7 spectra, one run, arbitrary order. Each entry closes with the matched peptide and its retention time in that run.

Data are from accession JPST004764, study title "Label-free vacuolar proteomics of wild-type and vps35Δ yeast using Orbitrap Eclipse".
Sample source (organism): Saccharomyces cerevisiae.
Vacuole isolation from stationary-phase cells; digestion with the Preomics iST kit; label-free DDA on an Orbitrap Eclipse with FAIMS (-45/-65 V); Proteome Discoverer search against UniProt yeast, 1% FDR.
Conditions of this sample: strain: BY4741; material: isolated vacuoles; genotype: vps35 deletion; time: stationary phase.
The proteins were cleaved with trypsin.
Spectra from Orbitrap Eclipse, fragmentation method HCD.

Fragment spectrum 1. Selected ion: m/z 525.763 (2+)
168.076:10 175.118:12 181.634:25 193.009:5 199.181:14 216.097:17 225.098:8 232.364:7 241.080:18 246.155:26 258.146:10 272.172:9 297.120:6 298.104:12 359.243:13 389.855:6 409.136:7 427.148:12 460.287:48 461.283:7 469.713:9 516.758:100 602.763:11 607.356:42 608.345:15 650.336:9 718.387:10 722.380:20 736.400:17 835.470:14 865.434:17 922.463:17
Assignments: 175.118 -> y1+ +R, 246.155 -> y2+ +A, 359.243 -> y3+ +I, 460.287 -> y4+ +T, 607.356 -> y5+ +F, 736.400 -> y6+ +E, 865.434 -> y7+ +E, 922.463 -> y8+ +G, 718.387 -> y6-H2O+, 168.076 -> b2-H2O+, 297.120 -> b3-H2O+, 298.104 -> b3-NH3+, 427.148 -> b4-NH3+, 516.758 -> parent-H2O++
ID: QGEEFTIAR [99%]
Eluted at 24.6 min

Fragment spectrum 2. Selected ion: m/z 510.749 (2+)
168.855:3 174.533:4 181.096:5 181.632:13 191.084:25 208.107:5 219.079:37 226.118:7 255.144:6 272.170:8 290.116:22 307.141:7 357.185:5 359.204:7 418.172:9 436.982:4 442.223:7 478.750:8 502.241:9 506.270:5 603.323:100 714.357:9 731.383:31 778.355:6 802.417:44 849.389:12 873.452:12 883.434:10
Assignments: 272.170 -> y2+ +PR, 359.204 -> y3+ +S, 506.270 -> y4+ +F, 603.323 -> y5+ +P, 731.383 -> y6+ +Q, 802.417 -> y7+ +A, 873.452 -> y8+ +A, 219.079 -> b2+ +M(+15.99)A, 290.116 -> b3+ +A, 418.172 -> b4+ +Q, 255.144 -> y2-NH3+, 714.357 -> y6-NH3+, 357.185 -> y6-H2O++, 226.118 -> b3-CH4SO+, 191.084 -> a2+, 478.750 -> parent-CH4SO++
ID: M(+15.99)AAQPFSPR [99%]
Eluted at 15.8 min

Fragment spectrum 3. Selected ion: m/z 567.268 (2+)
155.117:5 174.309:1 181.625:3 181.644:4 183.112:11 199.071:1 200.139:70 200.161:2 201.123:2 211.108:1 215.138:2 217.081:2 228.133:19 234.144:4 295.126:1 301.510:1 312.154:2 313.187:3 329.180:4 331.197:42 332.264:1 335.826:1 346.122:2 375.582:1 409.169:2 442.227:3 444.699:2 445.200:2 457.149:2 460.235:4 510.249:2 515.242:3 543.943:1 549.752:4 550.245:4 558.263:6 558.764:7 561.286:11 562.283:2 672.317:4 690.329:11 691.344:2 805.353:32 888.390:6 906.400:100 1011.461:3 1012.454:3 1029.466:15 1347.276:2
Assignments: 234.144 -> y2+ +SK, 331.197 -> y3+ +P, 460.235 -> y4+ +E, 561.286 -> y5+ +T, 690.329 -> y6+ +E, 805.353 -> y7+ +D, 906.400 -> y8+ +T, 510.249 -> y9++ +L, 228.133 -> b2+ +NL, 329.180 -> b3+ +T, 313.187 -> y3-H2O+, 442.227 -> y4-H2O+, 672.317 -> y6-H2O+, 888.390 -> y8-H2O+, 444.699 -> y8-H2O++, 211.108 -> b2-NH3+, 312.154 -> b3-NH3+, 200.139 -> a2+, 558.263 -> parent-H2O++, 199.071 -> internal TD-H2O, 215.138 -> internal LT, 217.081 -> internal TD, 346.122 -> internal TDE, 558.764 -> parent-H2O++ iso1
ID: NLTDETEPSK [99%]
Eluted at 12.0 min

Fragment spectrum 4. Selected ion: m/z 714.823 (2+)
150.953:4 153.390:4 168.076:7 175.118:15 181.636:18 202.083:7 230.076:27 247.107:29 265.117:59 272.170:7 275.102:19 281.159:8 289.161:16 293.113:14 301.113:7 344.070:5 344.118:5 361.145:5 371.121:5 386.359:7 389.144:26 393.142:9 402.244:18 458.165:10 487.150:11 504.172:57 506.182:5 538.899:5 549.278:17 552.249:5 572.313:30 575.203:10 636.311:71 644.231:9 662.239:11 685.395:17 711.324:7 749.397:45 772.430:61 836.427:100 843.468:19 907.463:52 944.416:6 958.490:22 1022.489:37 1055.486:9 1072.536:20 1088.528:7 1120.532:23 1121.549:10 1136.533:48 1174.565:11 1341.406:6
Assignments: 175.118 -> y1+ +R, 289.161 -> y2+ +N, 402.244 -> y3+ +L, 549.278 -> y4+ +M(+15.99), 636.311 -> y5+ +S, 749.397 -> y6+ +L, 836.427 -> y7+ +S, 907.463 -> y8+ +A, 1022.489 -> y9+ +D, 1136.533 -> y10+ +N, 293.113 -> b2+ +EY, 572.313 -> y5-CH4SO+, 685.395 -> y6-CH4SO+, 772.430 -> y7-CH4SO+, 843.468 -> y8-CH4SO+, 958.490 -> y9-CH4SO+, 1072.536 -> y10-CH4SO+, 275.102 -> b2-H2O+, 389.144 -> b3-H2O+, 504.172 -> b4-H2O+, 575.203 -> b5-H2O+, 662.239 -> b6-H2O+, 265.117 -> a2+, 202.083 -> internal ND-CO, 230.076 -> internal ND, 301.113 -> internal NDA, 393.142 -> internal YND
ID: EYNDASLSM(+15.99)LNR [99%]
Eluted at 27.8 min

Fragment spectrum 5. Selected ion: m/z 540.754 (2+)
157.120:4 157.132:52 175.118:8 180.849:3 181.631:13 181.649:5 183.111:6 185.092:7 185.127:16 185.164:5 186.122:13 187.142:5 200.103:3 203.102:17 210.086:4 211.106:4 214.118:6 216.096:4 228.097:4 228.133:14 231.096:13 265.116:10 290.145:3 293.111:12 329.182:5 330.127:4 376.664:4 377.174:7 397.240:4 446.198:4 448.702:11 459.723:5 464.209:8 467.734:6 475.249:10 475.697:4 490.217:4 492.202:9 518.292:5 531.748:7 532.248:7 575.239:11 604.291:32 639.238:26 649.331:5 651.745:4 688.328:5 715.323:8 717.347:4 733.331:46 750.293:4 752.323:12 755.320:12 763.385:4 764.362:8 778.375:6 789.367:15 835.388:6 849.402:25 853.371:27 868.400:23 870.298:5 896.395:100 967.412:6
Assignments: 175.118 -> y1+ +R, 290.145 -> y2+ +D, 377.174 -> y3+ +S, 492.202 -> y4+ +D, 639.238 -> y5+ +M(+15.99), 752.323 -> y6+ +I, 376.664 -> y6++, 853.371 -> y7+ +T, 967.412 -> y8+ +N, 228.133 -> b2+ +LN, 329.182 -> b3+ +T, 575.239 -> y5-CH4SO+, 688.328 -> y6-CH4SO+, 789.367 -> y7-CH4SO+, 475.697 -> y8-NH3++, 211.106 -> b2-NH3+, 531.748 -> parent-H2O++, 532.248 -> parent-H2O++ iso1
ID: LNTIM(+15.99)DSDR [99%]
Eluted at 14.9 min

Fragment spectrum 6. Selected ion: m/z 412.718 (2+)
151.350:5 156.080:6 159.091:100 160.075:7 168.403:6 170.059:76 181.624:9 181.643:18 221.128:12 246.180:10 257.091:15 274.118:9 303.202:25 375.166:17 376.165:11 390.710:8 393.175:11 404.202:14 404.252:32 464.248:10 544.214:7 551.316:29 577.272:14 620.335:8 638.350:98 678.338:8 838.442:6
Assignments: 246.180 -> y2+ +VK, 303.202 -> y3+ +G, 404.252 -> y4+ +T, 551.316 -> y5+ +F, 638.350 -> y6+ +S, 274.118 -> b2+ +WS, 620.335 -> y6-H2O+, 404.202 -> parent-NH3++, 393.175 -> internal SFTG, 159.091 -> imm. W
ID: WSFTGVK [99%]
Eluted at 32.0 min

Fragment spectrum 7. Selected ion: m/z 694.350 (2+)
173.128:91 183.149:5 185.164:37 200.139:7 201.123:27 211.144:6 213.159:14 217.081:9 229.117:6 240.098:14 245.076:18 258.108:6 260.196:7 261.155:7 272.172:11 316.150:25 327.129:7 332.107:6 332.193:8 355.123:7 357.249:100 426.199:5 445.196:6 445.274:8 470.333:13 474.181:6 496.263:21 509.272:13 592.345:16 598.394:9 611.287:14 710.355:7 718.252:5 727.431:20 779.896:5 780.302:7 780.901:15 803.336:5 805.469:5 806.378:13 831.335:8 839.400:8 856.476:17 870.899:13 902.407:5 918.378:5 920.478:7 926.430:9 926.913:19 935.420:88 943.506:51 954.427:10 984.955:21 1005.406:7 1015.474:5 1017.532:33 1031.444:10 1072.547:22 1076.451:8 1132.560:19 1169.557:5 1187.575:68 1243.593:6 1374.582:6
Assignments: 260.196 -> y2+ +LK, 357.249 -> y3+ +P, 470.333 -> y4+ +I, 598.394 -> y5+ +Q, 727.431 -> y6+ +E, 856.476 -> y7+ +E, 943.506 -> y8+ +S, 1072.547 -> y9+ +E, 1187.575 -> y10+ +D, 201.123 -> b2+ +SL, 316.150 -> b3+ +D, 445.196 -> b4+ +E, 1031.444 -> b9+, 1169.557 -> y10-H2O+, 173.128 -> a2+, 183.149 -> internal IP-CO, 211.144 -> internal IP, 217.081 -> internal ES, 229.117 -> internal LD, 240.098 -> internal EQ-H2O, 245.076 -> internal DE, 258.108 -> internal EQ, 332.107 -> internal DES, 474.181 -> internal SEEQ
ID: SLDESEEQIPLK [99%]
Probably co-isolated: LVEEMREQLDEVDSHPR [z=3] - 213.159 -> b2+, 272.172 -> y2+, 496.263 -> y4+, 611.287 -> y5+, 710.355 -> y6+, 839.400 -> y7+, 954.427 -> y8+, 1243.593 -> b10+
Eluted at 32.2 min